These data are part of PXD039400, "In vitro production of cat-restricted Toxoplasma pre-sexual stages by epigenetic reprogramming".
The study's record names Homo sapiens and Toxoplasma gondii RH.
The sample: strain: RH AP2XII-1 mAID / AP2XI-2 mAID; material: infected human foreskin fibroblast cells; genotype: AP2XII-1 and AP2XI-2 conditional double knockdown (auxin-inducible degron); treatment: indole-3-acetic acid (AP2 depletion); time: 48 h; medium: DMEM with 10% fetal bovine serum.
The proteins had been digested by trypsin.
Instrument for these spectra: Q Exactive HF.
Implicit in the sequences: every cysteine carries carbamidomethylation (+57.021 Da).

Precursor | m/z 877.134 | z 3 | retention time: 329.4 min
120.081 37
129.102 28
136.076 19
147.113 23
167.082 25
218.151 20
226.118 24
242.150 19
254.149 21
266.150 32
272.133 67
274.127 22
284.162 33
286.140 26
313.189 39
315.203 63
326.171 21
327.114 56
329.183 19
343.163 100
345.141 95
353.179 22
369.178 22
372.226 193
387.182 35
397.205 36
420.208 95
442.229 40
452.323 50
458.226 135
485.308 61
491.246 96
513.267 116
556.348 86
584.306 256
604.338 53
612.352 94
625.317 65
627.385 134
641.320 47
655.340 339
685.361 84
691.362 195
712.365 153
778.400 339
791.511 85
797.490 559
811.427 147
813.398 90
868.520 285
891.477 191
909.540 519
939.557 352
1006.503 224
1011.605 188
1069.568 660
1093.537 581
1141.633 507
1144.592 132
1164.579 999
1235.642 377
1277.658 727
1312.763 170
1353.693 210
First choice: [+42.0106]-SSQLKPIICPSVLASDLSSLASDAK - very strong
Mods: acetylation on the N-terminus; Elemental formula: C113H193N29O40S; Explained intensity: 52%; Bonds covered: 16 of 24; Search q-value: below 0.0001; Protein match: Ribulose-phosphate 3-epimerase (BN1205_004130, A0A0F7V7C1); Location: 2-26; Protein's organism: Toxoplasma gondii; Precursor neutral mass: 2628.380 Da; Order taken from the database: S1-Q3, K5-I8, P10-V12, S22-D23
Fragment matches:
129.102  y1-H2O
147.113  y1
218.151  y2
242.150  int(QL)
266.150  int(PSV-H2O)
284.162  int(PSV)
329.183  int(SQL)
345.141  b3
420.208  y4
452.323  int(LKPI)
458.226  b4
491.246  y5
604.338  y6
691.362  y7
778.400  y8
891.477  y9
909.540  b8
1006.503  y10
1069.568  b9
1093.537  y11
1164.579  y12
1235.642  b11-H2O
1277.658  y13